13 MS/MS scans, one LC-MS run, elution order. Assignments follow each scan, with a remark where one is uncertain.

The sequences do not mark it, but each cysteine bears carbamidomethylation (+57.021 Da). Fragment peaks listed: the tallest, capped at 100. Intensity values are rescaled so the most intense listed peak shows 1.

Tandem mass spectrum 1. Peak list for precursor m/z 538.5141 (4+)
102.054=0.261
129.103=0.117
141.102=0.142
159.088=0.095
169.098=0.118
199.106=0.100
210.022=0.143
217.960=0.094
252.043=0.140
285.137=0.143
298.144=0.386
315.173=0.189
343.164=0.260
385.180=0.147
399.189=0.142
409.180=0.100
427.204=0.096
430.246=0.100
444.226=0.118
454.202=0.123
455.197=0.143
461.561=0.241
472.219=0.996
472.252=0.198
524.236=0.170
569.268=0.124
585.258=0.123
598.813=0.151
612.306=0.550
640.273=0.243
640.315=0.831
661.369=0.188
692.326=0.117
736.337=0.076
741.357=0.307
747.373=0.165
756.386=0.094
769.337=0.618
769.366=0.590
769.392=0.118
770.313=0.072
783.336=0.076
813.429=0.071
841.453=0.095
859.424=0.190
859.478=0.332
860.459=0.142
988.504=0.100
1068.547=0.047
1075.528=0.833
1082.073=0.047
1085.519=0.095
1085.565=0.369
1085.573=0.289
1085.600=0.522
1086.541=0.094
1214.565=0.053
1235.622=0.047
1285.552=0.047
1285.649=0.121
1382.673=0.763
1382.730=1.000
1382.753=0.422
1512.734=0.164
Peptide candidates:
1. RGEEPAEPAEPEPTEAWKK - 0.99
Modified residues: none
Chemical formula: C94H143N25O33
Calculated monoisotopic mass: 2150.0280 Da
Share of listed intensity explained: 44%
Peak labels: 472.22 b4; 640.32 b6; 1382.67 y12; 769.34 b7; 1085.57 y9; 859.48 y7; 741.36 a7; 102.05 immonium E; 315.17 a3; 661.37 y5; 524.24 int PAEPE; 747.37 y13-H2O++; 385.18 b7++; 285.14 b5++; 455.20 b4-NH3; 399.19 int PTEA; 569.27 b5; 454.20 b4-H2O; 1285.65 y11; 129.10 y1-H2O; 430.25 y7++; 988.50 y8; 841.45 y7-H2O; 756.39 y13++; 1068.55 y9-NH3

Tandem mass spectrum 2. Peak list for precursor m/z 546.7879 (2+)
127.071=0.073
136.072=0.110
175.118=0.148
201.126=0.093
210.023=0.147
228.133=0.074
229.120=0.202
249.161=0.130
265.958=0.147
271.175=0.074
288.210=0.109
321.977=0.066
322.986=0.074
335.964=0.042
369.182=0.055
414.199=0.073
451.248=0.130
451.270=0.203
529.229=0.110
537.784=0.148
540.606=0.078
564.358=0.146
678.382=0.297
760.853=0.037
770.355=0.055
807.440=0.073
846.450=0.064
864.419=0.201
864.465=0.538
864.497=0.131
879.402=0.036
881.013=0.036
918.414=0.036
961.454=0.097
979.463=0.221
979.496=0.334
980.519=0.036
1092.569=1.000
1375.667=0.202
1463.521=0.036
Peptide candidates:
1. LDGENIYIR - 0.99
Modified residues: none
Chemical formula: C48H77N13O16
Calculated monoisotopic mass: 1091.5611 Da
Share of listed intensity explained: 57%
Peak labels: 1092.57 p; 864.47 y7; 979.50 y8; 451.27 y3; 229.12 b2; 175.12 y1; 537.78 p-H2O++; 564.36 y4; 529.23 b5; 288.21 y2; 201.13 a2; 271.18 y2-NH3; 414.20 int GENI; 807.44 y6; 846.45 y7-H2O

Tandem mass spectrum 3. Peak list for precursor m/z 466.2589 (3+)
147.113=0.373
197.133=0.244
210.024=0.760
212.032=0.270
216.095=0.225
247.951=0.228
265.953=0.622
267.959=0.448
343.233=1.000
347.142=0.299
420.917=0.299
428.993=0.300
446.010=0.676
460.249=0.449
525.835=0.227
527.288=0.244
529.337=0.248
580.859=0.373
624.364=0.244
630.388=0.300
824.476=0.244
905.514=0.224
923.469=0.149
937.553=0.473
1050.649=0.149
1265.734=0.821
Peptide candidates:
1. MSQLLGHTSVPVK - 0.99
Modified residues: none
Chemical formula: C61H105N17O18S
Calculated monoisotopic mass: 1395.7544 Da
Share of listed intensity explained: 50%
Peak labels: 343.23 y3; 1265.73 y12; 937.55 y9; 460.25 p-H2O+++; 147.11 y1; 580.86 y11-H2O++; 630.39 y6; 347.14 b3; 529.34 y5; 624.36 y12-H2O++; 824.48 y8; 1050.65 y10

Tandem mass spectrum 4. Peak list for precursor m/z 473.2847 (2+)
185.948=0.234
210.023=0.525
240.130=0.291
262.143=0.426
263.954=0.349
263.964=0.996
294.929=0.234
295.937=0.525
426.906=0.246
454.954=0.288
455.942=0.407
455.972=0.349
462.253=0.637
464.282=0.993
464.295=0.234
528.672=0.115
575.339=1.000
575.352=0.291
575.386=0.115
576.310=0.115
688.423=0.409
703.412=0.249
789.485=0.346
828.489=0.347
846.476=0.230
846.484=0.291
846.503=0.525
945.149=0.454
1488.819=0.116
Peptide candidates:
1. VGTILSIDK - 0.99
Modified residues: none
Chemical formula: C42H76N10O14
Calculated monoisotopic mass: 944.5542 Da
Share of listed intensity explained: 42%
Peak labels: 575.34 y5; 464.28 p-H2O++; 462.25 y4; 262.14 y2; 688.42 y6; 828.49 y8-H2O; 789.49 y7; 240.13 b3-H2O; 846.48 y8

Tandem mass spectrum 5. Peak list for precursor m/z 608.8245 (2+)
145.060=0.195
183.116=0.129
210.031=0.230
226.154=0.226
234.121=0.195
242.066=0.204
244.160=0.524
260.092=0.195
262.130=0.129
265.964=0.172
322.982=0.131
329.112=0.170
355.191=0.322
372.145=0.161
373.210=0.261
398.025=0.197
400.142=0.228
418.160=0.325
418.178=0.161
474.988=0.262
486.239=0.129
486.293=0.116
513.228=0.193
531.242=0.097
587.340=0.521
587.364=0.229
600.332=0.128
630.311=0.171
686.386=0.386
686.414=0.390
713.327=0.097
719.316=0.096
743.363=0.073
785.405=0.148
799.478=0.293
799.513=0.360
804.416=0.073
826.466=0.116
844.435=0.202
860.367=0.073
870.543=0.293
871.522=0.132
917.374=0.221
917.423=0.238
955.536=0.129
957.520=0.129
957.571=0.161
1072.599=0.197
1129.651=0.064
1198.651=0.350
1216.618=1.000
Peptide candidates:
1. SGDSALVTLEPK - 0.99
Modified residues: none
Chemical formula: C52H89N13O20
Calculated monoisotopic mass: 1215.6347 Da
Share of listed intensity explained: 41%
Peak labels: 587.34 y5; 686.41 y6; 418.16 b5; 355.19 y3-H2O; 799.48 y7; 870.54 y8; 373.21 y3; 400.14 b5-H2O; 226.15 y2-H2O; 844.44 b9; 1072.60 y10; 145.06 b2; 260.09 b3; 513.23 b6-H2O; 630.31 b7; 329.11 b4-H2O; 957.57 y9; 486.29 y4; 531.24 b6

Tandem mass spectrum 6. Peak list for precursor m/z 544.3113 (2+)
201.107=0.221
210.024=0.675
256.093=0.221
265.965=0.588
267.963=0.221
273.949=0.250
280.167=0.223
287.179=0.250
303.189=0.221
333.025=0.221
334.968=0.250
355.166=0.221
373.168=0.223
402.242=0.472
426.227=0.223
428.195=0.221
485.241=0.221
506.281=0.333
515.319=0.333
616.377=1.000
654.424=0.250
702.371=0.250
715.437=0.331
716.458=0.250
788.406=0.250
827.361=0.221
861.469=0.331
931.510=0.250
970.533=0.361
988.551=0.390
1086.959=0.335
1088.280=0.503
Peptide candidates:
1. VGDTVTLNLR - 0.99
Modified residues: none
Chemical formula: C46H82N14O16
Calculated monoisotopic mass: 1086.6033 Da
Share of listed intensity explained: 25%
Peak labels: 616.38 y5; 402.24 y3; 515.32 y4; 715.44 y6; 931.51 y8; 373.17 b4

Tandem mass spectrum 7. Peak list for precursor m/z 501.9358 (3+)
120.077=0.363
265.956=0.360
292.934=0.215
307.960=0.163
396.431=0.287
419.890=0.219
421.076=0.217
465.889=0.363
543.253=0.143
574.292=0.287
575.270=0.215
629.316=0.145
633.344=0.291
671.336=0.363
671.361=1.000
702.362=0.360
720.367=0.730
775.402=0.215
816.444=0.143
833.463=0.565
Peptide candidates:
1. RDTIFSLPPSNEK - 0.90
Modified residues: none
Chemical formula: C66H106N18O22
Calculated monoisotopic mass: 1502.7729 Da
Share of listed intensity explained: 30%
Peak labels: 833.46 b7; 671.34 y6; 702.36 b6-H2O; 633.34 b5; 574.29 y5; 816.44 b7-NH3

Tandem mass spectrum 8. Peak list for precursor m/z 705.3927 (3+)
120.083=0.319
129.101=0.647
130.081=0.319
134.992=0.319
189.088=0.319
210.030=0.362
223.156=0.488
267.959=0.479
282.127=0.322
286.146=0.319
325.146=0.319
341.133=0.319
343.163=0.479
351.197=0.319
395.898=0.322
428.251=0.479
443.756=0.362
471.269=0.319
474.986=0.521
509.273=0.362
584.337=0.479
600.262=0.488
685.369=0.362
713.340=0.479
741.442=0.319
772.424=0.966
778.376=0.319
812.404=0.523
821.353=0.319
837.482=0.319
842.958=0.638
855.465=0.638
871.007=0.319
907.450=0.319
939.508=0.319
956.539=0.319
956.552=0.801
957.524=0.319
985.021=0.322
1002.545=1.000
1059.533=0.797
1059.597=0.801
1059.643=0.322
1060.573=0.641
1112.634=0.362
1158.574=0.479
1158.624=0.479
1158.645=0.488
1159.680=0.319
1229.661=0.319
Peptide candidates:
1. STIKPSTGIAVGFNSGHIVTK - 0.90
Modified residues: none
Chemical formula: C94H156N26O29
Calculated monoisotopic mass: 2113.1532 Da
Share of listed intensity explained: 28%
Peak labels: 1002.55 y9; 772.42 b8; 842.96 y17++; 855.47 y8; 343.16 int PSTG; 1158.62 y11; 1112.63 b12; 120.08 immonium F; 189.09 b2; 939.51 b10-NH3; 956.54 b10; 1229.66 y12

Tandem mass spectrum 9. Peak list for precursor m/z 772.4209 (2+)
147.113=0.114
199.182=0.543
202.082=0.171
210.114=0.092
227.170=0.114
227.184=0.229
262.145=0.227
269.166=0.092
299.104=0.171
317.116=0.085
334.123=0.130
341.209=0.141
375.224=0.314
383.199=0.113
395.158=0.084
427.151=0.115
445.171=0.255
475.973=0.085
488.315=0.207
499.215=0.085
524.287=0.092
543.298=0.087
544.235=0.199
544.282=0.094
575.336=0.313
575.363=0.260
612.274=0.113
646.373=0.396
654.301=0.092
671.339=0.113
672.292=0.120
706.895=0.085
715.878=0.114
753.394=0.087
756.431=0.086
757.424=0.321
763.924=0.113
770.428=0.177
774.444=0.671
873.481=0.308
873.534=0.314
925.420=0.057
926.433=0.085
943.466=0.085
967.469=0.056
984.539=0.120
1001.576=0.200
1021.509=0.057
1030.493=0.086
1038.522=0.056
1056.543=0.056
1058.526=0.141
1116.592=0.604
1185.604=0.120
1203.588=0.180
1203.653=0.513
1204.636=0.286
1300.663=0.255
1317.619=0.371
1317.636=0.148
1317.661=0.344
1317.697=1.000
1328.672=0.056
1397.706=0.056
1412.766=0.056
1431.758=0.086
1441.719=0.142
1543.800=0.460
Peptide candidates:
1. IINSDQVQASLLDK - 0.99
Modified residues: none
Chemical formula: C66H114N18O24
Calculated monoisotopic mass: 1542.8253 Da
Share of listed intensity explained: 41%
Peak labels: 774.44 y7; 1116.59 y10; 199.18 a2; 646.37 y6; 1317.66 y12; 757.42 y7-NH3; 375.22 y3; 575.34 y5; 445.17 int NSDQ; 1300.66 y12-NH3; 488.32 y4; 1001.58 y9; 984.54 y9-NH3; 1185.60 y11-H2O; 147.11 y1; 715.88 y13++; 671.34 b6; 654.30 b6-NH3; 756.43 y7-H2O; 1038.52 b10-H2O; 1056.54 b10; 1397.71 b13; 1412.77 y13-H2O

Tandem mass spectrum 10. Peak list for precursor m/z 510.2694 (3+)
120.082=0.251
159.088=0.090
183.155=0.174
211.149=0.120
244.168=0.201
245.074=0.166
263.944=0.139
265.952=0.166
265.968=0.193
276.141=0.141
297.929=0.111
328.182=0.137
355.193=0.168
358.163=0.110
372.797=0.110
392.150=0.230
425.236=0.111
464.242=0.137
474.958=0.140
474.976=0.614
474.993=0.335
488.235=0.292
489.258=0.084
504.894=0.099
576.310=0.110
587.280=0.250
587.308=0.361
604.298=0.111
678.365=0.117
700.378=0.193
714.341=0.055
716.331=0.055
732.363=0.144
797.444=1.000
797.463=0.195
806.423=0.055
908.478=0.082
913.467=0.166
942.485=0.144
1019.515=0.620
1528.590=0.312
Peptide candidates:
1. VLDEFQPLVDEPK - 0.99
Modified residues: none
Chemical formula: C70H109N15O23
Calculated monoisotopic mass: 1527.7821 Da
Share of listed intensity explained: 39%
Peak labels: 797.44 y7; 587.31 y5; 488.24 y4; 120.08 immonium F; 244.17 y2; 700.38 y6; 355.19 y3-H2O; 732.36 b6; 942.49 b8; 328.18 b3; 604.30 b5; 358.16 int LDE; 908.48 y8-NH3; 714.34 b6-H2O

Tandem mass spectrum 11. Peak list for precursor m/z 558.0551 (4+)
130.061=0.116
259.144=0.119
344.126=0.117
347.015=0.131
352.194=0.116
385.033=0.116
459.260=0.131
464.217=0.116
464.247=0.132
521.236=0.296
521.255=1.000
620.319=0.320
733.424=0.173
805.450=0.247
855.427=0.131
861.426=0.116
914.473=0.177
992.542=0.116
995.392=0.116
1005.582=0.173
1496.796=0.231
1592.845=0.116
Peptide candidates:
1. DANIKKDEINEIILVGGMTR - 0.60
2. anything else - 0.40
Peak labels: 521.26 y5; 620.32 y6; 805.45 b14++; 1496.80 b13; 914.47 b8; 259.14 y2-NH3; 1592.85 b14-NH3

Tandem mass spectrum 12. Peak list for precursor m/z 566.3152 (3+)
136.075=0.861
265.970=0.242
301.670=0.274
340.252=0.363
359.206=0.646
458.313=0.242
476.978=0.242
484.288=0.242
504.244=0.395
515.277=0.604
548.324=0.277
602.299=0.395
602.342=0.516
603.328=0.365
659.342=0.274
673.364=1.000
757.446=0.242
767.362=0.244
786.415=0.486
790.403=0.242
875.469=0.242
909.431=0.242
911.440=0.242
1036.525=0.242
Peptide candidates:
1. LLIYSASYLASGVPSR - 0.90
Modified residues: none
Chemical formula: C78H125N19O23
Calculated monoisotopic mass: 1695.9196 Da
Share of listed intensity explained: 33%
Peak labels: 673.36 y7; 136.08 immonium Y; 359.21 y3; 301.67 y6++; 1036.53 y10

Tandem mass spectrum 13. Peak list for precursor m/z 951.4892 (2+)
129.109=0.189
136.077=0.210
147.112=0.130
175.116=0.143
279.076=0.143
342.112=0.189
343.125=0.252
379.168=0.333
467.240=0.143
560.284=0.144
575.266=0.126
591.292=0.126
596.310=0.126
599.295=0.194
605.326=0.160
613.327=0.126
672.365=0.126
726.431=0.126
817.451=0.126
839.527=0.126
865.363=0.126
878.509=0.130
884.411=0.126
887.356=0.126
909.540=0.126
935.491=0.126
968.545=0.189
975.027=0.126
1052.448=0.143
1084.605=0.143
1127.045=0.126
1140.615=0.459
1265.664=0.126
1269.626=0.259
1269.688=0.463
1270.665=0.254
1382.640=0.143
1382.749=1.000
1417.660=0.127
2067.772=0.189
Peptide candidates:
1. ADGYIIEGDELLFYKR - 0.90
Modified residues: none
Chemical formula: C88H132N20O27
Calculated monoisotopic mass: 1900.9571 Da
Share of listed intensity explained: 34%
Peak labels: 1382.75 y11; 1140.62 y9; 1269.63 y10; 136.08 immonium Y; 968.55 y7; 175.12 y1; 596.31 y4-NH3; 726.43 y5; 839.53 y6

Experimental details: Peptides were generated by digestion with trypsin.